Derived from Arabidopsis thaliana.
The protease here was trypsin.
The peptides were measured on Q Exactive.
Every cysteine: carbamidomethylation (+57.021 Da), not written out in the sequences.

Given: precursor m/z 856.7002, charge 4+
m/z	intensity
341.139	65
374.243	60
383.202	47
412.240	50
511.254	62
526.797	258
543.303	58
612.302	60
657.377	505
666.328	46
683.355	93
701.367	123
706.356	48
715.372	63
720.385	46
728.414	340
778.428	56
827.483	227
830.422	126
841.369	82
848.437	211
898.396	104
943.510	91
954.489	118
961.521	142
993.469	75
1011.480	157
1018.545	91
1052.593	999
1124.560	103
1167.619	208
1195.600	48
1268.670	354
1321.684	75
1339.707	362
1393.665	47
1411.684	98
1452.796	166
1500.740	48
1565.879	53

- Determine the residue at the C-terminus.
  The residue is lysine (K).

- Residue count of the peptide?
  Residue count: 32.

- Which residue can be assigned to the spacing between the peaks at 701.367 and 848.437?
  The spacing of 147.070 matches phenylalanine (F), whose residue mass is 147.068.

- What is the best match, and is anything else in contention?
  QLAVMSAFLGPDQAATEQLLATDPQVAPWVQK
Estimated confidence: confident
Other possibilities: none

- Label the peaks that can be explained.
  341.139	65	unknown
374.243	60	y3
383.202	47	unknown
412.240	50	unknown
511.254	62	unknown
526.797	258	y9(2+)
543.303	58	b5
612.302	60	unknown
657.377	505	y5
666.328	46	unknown
683.355	93	b7-H2O
701.367	123	b7
706.356	48	unknown
715.372	63	unknown
720.385	46	unknown
728.414	340	y6
778.428	56	unknown
827.483	227	y7
830.422	126	b8-H2O
841.369	82	unknown
848.437	211	b8
898.396	104	unknown
943.510	91	b9-H2O
954.489	118	unknown
961.521	142	b9
993.469	75	unknown
1011.480	157	unknown
1018.545	91	b10
1052.593	999	y9
1124.560	103	unknown
1167.619	208	y10
1195.600	48	unknown
1268.670	354	y11
1321.684	75	y12-H2O
1339.707	362	y12
1393.665	47	unknown
1411.684	98	unknown
1452.796	166	y13
1500.740	48	b15
1565.879	53	y14

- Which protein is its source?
  Thylakoid lumenal 29 kDa protein, chloroplastic (TL29, P82281), residues 268 to 299; the same sequence is also encoded elsewhere (other genes: 2).

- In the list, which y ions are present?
  y3, y5, y6, y7, y9, y10, y11, y12, y13 and y14.